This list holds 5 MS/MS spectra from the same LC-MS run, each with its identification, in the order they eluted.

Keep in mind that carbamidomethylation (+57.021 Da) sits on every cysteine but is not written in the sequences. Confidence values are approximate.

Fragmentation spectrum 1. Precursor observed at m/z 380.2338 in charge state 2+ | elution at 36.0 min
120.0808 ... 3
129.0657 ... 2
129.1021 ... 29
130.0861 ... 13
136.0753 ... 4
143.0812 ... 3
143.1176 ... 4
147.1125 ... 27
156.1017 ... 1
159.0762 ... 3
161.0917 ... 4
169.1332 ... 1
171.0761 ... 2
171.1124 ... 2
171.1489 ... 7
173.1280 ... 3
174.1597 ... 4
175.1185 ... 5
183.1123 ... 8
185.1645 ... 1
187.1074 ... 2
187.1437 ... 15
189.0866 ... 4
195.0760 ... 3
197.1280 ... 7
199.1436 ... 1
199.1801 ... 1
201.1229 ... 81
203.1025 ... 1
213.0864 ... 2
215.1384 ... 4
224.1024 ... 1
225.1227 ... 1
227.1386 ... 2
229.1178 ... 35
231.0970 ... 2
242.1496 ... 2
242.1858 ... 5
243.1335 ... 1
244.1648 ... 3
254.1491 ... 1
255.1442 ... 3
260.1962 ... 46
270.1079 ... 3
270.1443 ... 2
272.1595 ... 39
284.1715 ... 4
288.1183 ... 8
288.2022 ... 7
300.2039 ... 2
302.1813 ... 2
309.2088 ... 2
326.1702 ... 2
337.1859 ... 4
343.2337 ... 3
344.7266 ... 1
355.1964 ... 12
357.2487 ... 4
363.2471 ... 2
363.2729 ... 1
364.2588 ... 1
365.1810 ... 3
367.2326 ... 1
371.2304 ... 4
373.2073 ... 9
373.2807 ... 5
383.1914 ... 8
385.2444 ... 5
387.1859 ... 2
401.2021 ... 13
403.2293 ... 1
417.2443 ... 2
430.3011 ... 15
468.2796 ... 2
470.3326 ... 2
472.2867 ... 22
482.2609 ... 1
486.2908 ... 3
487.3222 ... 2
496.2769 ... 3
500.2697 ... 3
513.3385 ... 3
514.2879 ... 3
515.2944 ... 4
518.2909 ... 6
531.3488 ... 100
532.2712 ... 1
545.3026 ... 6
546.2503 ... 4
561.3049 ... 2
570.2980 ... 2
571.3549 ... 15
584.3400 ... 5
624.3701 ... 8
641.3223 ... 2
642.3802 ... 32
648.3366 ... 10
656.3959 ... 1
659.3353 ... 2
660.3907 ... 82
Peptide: VETGIIK
Match confidence: 0.99
Lower-ranked matches: none in contention
Monoisotopic mass: 758.4538 Da
Precursor error: -1.0 ppm
Species: Candida albicans
Observed mass: 758.453 Da
Labelled peaks:
| m/z | ion |
|---|---|
| 129.1021 | y1-H2O |
| 130.0861 | y1-NH3 |
| 143.1176 | int GI-CO |
| 147.1125 | y1 |
| 159.0762 | int TG |
| 171.1124 | int GI |
| 201.1229 | a2 |
| 203.1025 | int ET-CO |
| 213.0864 | int ET-H2O |
| 229.1178 | b2 |
| 231.0970 | int ET |
| 242.1858 | y2-H2O |
| 254.1491 | int TGI-H2O |
| 260.1962 | y2 |
| 270.1079 | int ETG-H2O |
| 272.1595 | int TGI |
| 288.1183 | int ETG |
| 371.2304 | precursor-H2O++ |
| 373.2807 | y3 |
| 385.2444 | int TGII |
| 387.1859 | b4 |
| 401.2021 | int ETGI |
| 430.3011 | y4 |
| 482.2609 | b5-H2O |
| 500.2697 | b5 |
| 513.3385 | y5-H2O |
| 531.3488 | y5 |
| 642.3802 | y6-H2O |
| 660.3907 | y6 |

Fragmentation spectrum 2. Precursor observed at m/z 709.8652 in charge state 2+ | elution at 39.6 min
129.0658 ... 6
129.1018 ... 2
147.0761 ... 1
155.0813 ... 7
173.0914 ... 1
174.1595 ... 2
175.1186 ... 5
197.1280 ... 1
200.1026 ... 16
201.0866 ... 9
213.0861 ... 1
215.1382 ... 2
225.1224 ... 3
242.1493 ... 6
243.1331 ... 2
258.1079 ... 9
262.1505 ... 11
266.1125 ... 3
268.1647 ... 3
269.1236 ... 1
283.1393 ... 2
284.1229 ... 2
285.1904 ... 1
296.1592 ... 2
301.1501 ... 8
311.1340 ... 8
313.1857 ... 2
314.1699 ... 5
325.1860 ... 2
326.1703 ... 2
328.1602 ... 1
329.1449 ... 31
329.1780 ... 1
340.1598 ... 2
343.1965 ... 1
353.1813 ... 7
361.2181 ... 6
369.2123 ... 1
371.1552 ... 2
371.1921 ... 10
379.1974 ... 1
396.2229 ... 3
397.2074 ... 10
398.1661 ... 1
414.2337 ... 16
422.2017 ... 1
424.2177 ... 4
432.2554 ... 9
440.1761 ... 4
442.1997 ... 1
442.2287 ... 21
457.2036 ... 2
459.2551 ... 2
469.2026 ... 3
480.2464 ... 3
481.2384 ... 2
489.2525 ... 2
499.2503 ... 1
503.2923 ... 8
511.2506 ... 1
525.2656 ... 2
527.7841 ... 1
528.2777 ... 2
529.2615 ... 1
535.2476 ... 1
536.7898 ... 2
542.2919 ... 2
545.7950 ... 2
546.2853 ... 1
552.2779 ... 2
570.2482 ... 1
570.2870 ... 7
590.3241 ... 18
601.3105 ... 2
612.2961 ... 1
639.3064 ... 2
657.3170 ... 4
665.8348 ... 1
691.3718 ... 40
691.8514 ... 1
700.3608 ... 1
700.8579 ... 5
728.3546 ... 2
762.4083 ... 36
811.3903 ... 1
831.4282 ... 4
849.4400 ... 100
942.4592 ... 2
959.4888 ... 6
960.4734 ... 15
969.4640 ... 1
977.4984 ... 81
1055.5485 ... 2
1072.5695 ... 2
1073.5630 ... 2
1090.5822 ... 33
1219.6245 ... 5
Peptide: AGAELQSATSAAVSR
Match confidence: 0.99
Lower-ranked matches: none in contention
Monoisotopic mass: 1417.7161 Da
Precursor error: -0.2 ppm
Species: Candida albicans
Observed mass: 1417.716 Da
Labelled peaks:
| m/z | ion |
|---|---|
| 129.0658 | b2 |
| 155.0813 | int AT-H2O |
| 173.0914 | int AT |
| 175.1186 | y1 |
| 200.1026 | b3 |
| 201.0866 | int AE |
| 215.1382 | int EL-CO |
| 225.1224 | int EL-H2O |
| 242.1493 | int LQ |
| 243.1331 | int EL |
| 258.1079 | int GAE |
| 262.1505 | y2 |
| 296.1592 | int AEL-H2O |
| 301.1501 | a4 |
| 311.1340 | b4-H2O |
| 314.1699 | int AEL |
| 329.1449 | b4 |
| 353.1813 | int ELQ-H2O |
| 361.2181 | y3 |
| 371.1921 | int ELQ |
| 414.2337 | a5 |
| 424.2177 | b5-H2O |
| 432.2554 | y4 |
| 442.2287 | b5 |
| 480.2464 | y10-H2O++ |
| 489.2525 | y10++ |
| 503.2923 | y5 |
| 536.7898 | y11-H2O++ |
| 542.2919 | a6 |
| 545.7950 | y11++ |
| 552.2779 | b6-H2O |
| 570.2870 | b6 |
| 590.3241 | y6 |
| 601.3105 | y12-H2O++ |
| 639.3064 | b7-H2O |
| 657.3170 | b7 |
| 665.8348 | y14-NH3++ |
| 691.3718 | y7 |
| 700.3608 | a8 |
| 700.8579 | precursor-H2O++ |
| 728.3546 | b8 |
| 762.4083 | y8 |
| 811.3903 | b9-H2O |
| 831.4282 | y9-H2O |
| 849.4400 | y9 |
| 959.4888 | y10-H2O |
| 960.4734 | y10-NH3 |
| 969.4640 | b11-H2O |
| 977.4984 | y10 |
| 1072.5695 | y11-H2O |
| 1073.5630 | y11-NH3 |
| 1090.5822 | y11 |
| 1219.6245 | y12 |

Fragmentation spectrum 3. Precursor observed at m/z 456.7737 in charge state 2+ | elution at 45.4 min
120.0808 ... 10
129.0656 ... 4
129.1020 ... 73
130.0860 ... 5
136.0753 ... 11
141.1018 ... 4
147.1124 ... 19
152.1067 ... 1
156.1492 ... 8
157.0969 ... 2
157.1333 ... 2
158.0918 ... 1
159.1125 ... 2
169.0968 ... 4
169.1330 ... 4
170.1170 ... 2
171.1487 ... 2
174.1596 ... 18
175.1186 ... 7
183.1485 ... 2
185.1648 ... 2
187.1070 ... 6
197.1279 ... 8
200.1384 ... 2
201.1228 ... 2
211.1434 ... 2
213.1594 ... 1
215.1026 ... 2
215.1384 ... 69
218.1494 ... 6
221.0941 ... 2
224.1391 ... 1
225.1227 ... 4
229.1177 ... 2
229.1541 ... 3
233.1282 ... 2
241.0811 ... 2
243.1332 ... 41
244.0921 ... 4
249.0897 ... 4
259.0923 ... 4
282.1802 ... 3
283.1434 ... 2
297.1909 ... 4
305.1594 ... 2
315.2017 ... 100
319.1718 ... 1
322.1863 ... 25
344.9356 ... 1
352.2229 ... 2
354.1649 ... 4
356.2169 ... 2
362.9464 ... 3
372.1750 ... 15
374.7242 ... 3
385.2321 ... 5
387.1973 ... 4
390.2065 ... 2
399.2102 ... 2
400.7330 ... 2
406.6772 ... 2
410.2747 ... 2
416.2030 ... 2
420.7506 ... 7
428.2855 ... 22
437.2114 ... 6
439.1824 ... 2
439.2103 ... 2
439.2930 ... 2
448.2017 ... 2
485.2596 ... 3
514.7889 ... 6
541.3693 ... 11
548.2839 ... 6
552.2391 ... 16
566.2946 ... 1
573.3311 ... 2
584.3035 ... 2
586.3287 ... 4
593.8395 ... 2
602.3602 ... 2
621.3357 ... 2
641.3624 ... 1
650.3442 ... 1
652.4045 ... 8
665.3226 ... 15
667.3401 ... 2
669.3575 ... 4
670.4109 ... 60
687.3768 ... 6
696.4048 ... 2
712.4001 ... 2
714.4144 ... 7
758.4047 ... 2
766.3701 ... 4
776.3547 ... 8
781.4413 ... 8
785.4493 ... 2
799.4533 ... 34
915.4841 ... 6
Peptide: LEEILPAK
Match confidence: 0.99
Lower-ranked matches: none in contention
Monoisotopic mass: 911.5328 Da
Precursor error: +0.1 ppm
Species: Candida albicans
Observed mass: 911.533 Da
Labelled peaks:
| m/z | ion |
|---|---|
| 129.1020 | y1-H2O |
| 130.0860 | y1-NH3 |
| 141.1018 | int PA-CO |
| 147.1124 | y1 |
| 169.0968 | int PA |
| 183.1485 | int LP-CO |
| 200.1384 | y2-H2O |
| 201.1228 | y2-NH3 |
| 211.1434 | int LP |
| 215.1384 | a2 |
| 218.1494 | y2 |
| 225.1227 | b2-H2O |
| 241.0811 | int EE-H2O |
| 243.1332 | b2 |
| 259.0923 | int EE |
| 282.1802 | int LPA |
| 297.1909 | y3-H2O |
| 315.2017 | y3 |
| 354.1649 | b3-H2O |
| 356.2169 | int EIL |
| 372.1750 | b3 |
| 410.2747 | y4-H2O |
| 428.2855 | y4 |
| 485.2596 | b4 |
| 541.3693 | y5 |
| 652.4045 | y6-H2O |
| 670.4109 | y6 |
| 781.4413 | y7-H2O |
| 799.4533 | y7 |

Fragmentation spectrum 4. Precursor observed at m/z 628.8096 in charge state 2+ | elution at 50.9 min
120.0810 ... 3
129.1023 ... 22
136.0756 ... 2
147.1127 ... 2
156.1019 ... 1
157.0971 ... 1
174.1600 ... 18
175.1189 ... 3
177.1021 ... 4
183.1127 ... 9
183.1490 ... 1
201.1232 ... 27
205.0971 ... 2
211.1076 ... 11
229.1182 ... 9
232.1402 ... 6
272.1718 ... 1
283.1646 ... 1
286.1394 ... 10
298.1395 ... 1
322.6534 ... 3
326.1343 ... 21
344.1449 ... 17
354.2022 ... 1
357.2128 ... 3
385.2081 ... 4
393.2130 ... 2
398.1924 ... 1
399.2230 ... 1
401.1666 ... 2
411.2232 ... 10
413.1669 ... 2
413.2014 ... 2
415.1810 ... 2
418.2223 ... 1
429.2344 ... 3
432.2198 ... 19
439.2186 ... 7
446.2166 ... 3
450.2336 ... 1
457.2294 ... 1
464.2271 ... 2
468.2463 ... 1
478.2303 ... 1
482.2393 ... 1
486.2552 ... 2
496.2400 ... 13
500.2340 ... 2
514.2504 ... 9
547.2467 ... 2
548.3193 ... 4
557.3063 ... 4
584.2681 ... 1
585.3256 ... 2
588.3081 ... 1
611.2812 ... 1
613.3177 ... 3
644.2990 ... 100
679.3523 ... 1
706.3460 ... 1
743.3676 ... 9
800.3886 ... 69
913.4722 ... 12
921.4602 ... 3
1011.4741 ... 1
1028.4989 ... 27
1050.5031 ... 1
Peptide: EVDIGVPDAEGR
Match confidence: 0.99
Lower-ranked matches: none in contention
Monoisotopic mass: 1255.6044 Da
Precursor error: +0.2 ppm
Species: Candida albicans
Observed mass: 1255.605 Da
Labelled peaks:
| m/z | ion |
|---|---|
| 129.1023 | int GV-CO |
| 157.0971 | int GV |
| 175.1189 | y1 |
| 201.1232 | a2 |
| 211.1076 | b2-H2O |
| 229.1182 | b2 |
| 232.1402 | y2 |
| 286.1394 | int DIG |
| 322.6534 | y6++ |
| 326.1343 | b3-H2O |
| 344.1449 | b3 |
| 385.2081 | int VDIG |
| 413.1669 | int PDAE |
| 429.2344 | a4 |
| 432.2198 | y4 |
| 439.2186 | b4-H2O |
| 457.2294 | b4 |
| 486.2552 | a5 |
| 496.2400 | b5-H2O |
| 514.2504 | b5 |
| 547.2467 | y5 |
| 585.3256 | a6 |
| 613.3177 | b6 |
| 644.2990 | y6 |
| 743.3676 | y7 |
| 800.3886 | y8 |
| 913.4722 | y9 |
| 1011.4741 | y10-NH3 |
| 1028.4989 | y10 |

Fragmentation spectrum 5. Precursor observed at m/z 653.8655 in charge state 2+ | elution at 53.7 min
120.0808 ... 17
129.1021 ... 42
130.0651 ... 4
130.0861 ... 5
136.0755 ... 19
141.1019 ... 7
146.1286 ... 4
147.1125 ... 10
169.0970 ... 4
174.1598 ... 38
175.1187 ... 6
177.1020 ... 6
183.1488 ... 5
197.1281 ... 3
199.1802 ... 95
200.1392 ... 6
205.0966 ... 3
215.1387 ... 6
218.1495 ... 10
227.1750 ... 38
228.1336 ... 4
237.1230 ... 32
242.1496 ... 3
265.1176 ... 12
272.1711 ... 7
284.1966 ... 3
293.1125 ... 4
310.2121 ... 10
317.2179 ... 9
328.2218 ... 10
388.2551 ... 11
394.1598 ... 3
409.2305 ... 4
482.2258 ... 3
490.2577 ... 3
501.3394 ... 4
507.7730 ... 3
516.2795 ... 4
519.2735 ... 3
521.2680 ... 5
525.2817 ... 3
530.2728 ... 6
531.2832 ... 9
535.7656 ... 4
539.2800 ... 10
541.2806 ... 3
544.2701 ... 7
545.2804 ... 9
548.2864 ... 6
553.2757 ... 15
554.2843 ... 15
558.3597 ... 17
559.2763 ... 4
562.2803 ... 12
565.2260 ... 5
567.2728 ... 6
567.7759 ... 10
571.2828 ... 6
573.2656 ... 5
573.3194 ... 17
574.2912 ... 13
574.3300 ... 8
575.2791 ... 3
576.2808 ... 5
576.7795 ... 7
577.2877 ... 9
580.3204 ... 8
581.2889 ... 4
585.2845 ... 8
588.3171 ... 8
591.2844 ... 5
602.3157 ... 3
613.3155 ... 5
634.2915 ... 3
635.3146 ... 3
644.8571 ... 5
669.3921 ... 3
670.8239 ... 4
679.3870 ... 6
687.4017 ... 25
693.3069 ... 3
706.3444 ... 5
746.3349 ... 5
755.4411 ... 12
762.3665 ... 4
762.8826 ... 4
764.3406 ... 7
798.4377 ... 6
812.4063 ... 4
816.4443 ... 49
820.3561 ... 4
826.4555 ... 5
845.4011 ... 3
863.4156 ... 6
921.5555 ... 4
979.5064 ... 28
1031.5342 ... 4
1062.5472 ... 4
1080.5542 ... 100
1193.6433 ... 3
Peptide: LITYEEGLAVAK
Match confidence: 0.99
Lower-ranked matches: none in contention
Monoisotopic mass: 1305.7180 Da
Precursor error: -1.2 ppm
Species: Candida albicans
Observed mass: 1305.716 Da
Labelled peaks:
| m/z | ion |
|---|---|
| 129.1021 | y1-H2O |
| 130.0861 | y1-NH3 |
| 136.0755 | imm. Y |
| 147.1125 | y1 |
| 197.1281 | int IT-H2O |
| 199.1802 | a2 |
| 200.1392 | y2-H2O |
| 215.1387 | int IT |
| 218.1495 | y2 |
| 227.1750 | b2 |
| 237.1230 | int TY-CO |
| 242.1496 | int GLA |
| 265.1176 | int TY |
| 284.1966 | int LAV |
| 293.1125 | int YE |
| 310.2121 | b3-H2O |
| 317.2179 | y3 |
| 328.2218 | b3 |
| 388.2551 | y4 |
| 394.1598 | int TYE |
| 490.2577 | y9++ |
| 501.3394 | y5 |
| 558.3597 | y6 |
| 588.3171 | y11-H2O++ |
| 602.3157 | b5-H2O |
| 644.8571 | precursor-H2O++ |
| 669.3921 | y7-H2O |
| 687.4017 | y7 |
| 798.4377 | y8-H2O |
| 816.4443 | y8 |
| 979.5064 | y9 |
| 1062.5472 | y10-H2O |
| 1080.5542 | y10 |
| 1193.6433 | y11 |

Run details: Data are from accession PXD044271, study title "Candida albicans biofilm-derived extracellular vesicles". Derived from Candida albicans. Proteomic identification of proteins carried by extracellular vesicles isolated from 48-h biofilms of Candida albicans, used to study the vesicles' roles in caspofungin tolerance, biofilm detachment and proteolytic activity. The deposited run covers vesicles from strain SC5314. Biofilm EVs (20 µg protein) lysed in SDS with sonication, TCA precipitated, SP3 bead cleanup, DTT/IAA, Trypsin/Lys-C digestion; nanoLC (PepMap C18) coupled to Q Exactive, data-dependent MS/MS, Mascot search against Swiss-Prot Fungi. The sample: strain: SC5314; material: biofilm-derived extracellular vesicles; medium: RPMI 1640 with HEPES; time: 48 h biofilm growth. The peptides come from proteins digested with trypsin. Source instrument: Q Exactive HF.